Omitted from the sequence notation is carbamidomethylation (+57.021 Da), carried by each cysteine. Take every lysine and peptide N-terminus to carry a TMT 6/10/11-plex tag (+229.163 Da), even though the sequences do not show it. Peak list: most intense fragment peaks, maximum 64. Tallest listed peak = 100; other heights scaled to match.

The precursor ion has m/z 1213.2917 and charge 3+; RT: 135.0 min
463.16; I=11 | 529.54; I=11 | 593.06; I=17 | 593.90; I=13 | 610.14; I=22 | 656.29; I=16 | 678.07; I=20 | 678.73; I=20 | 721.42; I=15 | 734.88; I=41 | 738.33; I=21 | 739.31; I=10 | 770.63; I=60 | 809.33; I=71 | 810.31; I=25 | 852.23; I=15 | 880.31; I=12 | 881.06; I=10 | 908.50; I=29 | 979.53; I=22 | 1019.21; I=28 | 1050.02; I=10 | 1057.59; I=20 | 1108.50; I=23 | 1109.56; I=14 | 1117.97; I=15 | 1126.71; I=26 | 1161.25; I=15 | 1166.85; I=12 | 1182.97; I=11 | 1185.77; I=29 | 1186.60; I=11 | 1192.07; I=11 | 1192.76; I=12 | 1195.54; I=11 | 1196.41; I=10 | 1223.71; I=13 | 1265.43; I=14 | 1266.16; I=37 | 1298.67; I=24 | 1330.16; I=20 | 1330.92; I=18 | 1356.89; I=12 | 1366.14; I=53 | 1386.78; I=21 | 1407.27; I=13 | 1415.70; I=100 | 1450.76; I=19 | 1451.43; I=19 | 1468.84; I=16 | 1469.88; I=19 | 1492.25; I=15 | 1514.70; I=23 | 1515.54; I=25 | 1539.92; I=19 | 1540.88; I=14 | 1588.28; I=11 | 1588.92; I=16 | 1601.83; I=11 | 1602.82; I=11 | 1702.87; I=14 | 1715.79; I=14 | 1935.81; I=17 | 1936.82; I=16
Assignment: LLAETHYQLGLAYGYNSQYDEAVAQFSK
Certainty: very strong, 99%
Chemical formula: C161[13C]8H251N37[15N]2O50 | Calculated mass: 3636.8506 Da | Error: +0.7 ppm | Share of listed intensity explained: 73% | Source protein: Nuclear autoantigenic sperm protein (NASP, P49321) | Observed mass: 3636.853 Da | Residues whose order the peaks leave open: L1-E4, T5-Y7, G10-L11, S17-Q18, S27-K28
Peak annotations:
* 1415.70 = b23++
* 809.33 = y5
* 770.63 = b12++
* 1366.14 = b22++
* 734.88 = b11++
* 1185.77 = b8
* 908.50 = y6
* 1019.21 = b16++
* 1126.71 = b18++
* 810.31 = y5 13C
* 1298.67 = b9
* 1108.50 = y8
* 1514.70 = y11 or b25++
* 610.14 = y3
* 979.53 = y7
* 738.33 = y4
* 1386.78 = y10
* 1330.16 = b21++
* 1057.59 = b7
* 1450.76 = b24++ or b11-H2O
* 1539.92 = b12
* 1935.81 = y15
* 1468.84 = b11
* 1936.82 = y15 13C
* 656.29 = b4
* 721.42 = y4-NH3
* 852.23 = b13++
* 1540.88 = b12 13C
* 1109.56 = y8 13C
* 1715.79 = y13
* 1265.43 = b20++
* 1702.87 = b13
* 1223.71 = y9
* 880.31 = b14++
* 1602.82 = y12 13C
* 529.54 = b7++
* 1588.28 = b26++
* 1186.60 = b8 13C
* 463.16 = y2
* 1601.83 = y12
* 739.31 = y4 13C
* 1050.02 = y16++

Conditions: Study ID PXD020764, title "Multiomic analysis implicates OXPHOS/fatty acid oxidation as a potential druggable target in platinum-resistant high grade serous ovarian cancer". Sampled organism(s): Homo sapiens. Recorded for this sample: material: cells; health: high grade serous ovarian cancer; extract: acetyl-lysine peptide enrichment (acetylome); multiplexed conditions: cell line pairs (platinum-sensitive and resistant), carboplatin 8 h, 24 h or vehicle, plus bridge channel. The proteins had been digested by trypsin. Mass spectrometer Orbitrap Fusion, fragmentation CID. Fragment tolerance: 0.5 m/z.